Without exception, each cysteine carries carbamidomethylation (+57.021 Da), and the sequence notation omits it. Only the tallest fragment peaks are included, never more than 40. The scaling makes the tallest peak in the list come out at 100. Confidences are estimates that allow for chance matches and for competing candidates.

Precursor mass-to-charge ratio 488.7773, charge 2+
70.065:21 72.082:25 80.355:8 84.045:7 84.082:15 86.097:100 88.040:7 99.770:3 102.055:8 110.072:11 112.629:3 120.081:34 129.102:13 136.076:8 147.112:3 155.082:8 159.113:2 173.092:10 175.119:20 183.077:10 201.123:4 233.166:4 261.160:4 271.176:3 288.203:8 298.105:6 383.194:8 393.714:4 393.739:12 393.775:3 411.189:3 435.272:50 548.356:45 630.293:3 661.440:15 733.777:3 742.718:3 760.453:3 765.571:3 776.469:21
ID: EADLLFLR [99%]
PTMs: none | Elemental formula: C45H73N11O13 | Monoisotopic mass: 975.5389 Da | Mass error: +1.1 ppm | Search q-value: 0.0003 | Neutral mass: 975.540 Da
Assigned peaks:
y1 +R	175.119
y2 +L	288.203
y3 +F	435.272
y4 +L	548.356
y5 +L	661.440
y6 +D	776.469
y2-NH3	271.176
b2-H2O	183.077
b3-H2O	298.105
b4-H2O	411.189
a1	102.055
a2	173.092
internal LF-CO	233.166
internal LF	261.160
imm E-H2O	84.045
imm L/I	86.097
imm D	88.040
imm F	120.081

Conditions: Sample species: Schistosoma mansoni. Experimental condition: material: esophageal fragment; time: adult, 45 days after mouse infection. The proteins had been digested by trypsin.